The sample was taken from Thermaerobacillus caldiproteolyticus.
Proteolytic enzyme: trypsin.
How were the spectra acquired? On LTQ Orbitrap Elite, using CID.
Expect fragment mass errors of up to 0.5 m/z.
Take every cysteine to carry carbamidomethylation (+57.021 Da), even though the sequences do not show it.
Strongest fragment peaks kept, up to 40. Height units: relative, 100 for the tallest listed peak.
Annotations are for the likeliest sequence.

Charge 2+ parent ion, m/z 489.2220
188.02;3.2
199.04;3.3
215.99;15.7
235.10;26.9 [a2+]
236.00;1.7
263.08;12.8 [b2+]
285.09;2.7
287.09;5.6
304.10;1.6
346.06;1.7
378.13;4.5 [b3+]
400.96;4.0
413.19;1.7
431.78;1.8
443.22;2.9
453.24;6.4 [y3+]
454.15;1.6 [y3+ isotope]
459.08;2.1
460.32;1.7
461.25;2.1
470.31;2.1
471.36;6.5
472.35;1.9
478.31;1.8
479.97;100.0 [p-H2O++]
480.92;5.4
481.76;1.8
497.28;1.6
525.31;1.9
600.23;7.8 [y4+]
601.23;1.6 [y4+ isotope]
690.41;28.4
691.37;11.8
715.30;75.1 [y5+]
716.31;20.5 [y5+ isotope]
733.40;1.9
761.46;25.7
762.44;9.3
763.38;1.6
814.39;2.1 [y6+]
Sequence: YVDFYDR
Reliability: 95%
Not ruled out: none found
Source protein: Uncharacterized protein (HNR31_000667, A0A7V9Z4S7)
Residues: 625-631
Taxon: Thermaerobacillus caldiproteolyticus
Residues the ladder does not order: Y5-R7